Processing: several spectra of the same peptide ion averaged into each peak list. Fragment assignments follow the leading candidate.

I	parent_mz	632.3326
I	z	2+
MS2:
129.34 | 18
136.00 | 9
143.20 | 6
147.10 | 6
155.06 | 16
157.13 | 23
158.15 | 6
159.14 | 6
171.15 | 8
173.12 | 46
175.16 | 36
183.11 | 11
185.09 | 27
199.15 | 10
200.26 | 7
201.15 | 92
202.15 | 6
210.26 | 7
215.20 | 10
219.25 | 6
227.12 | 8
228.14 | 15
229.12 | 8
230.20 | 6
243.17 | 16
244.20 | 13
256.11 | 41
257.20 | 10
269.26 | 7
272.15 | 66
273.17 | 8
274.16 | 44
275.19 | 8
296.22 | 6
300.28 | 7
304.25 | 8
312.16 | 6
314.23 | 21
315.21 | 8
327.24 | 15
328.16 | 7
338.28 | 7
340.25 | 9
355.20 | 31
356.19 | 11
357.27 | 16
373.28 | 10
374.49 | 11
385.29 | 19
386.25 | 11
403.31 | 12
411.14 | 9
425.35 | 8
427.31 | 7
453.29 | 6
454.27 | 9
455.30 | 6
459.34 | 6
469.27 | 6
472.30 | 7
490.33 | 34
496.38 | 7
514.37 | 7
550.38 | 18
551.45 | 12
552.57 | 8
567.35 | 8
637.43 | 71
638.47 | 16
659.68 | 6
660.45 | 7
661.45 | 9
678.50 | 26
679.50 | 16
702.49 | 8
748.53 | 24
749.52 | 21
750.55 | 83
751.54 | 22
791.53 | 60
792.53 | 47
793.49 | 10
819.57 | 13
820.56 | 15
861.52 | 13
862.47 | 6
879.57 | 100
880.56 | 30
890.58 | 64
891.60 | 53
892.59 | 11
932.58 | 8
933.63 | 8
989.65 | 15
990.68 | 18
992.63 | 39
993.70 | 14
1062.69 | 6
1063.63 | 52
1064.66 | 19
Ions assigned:
157.13: y(1)-H2O
173.12: a(2)
175.16: y(1)
183.11: b(2)-H2O
201.15: b(2)
272.15: b(3)
304.25: y(2)
357.27: a(4)
385.29: b(4)
403.31: y(3)
472.30: y(4)-H2O
490.33: y(4)
496.38: b(5)-H2O
514.37: b(5)
637.43: y(5)
638.47: y(5) M+1
750.55: y(6)
751.54: y(6) M+1
861.52: b(8)
879.57: y(7)
880.56: y(7) M+1
932.58: a(9)
992.63: y(8)
993.70: y(8) M+1
1063.63: y(9)
1064.66: y(9) M+1
Potential peptides:
1) AEALELFSVER, 99%
Molecular formula: C56H90N14O19
Calculated mass: 1262.6507 Da
Share of listed intensity explained: 45%
Cleavages seen: 9 of 10
Stretches of unproven order: A1-E2

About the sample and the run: Sample source (organism): Zea mays. Fragmentation | HCD. Fragment tolerance: 0.5 m/z.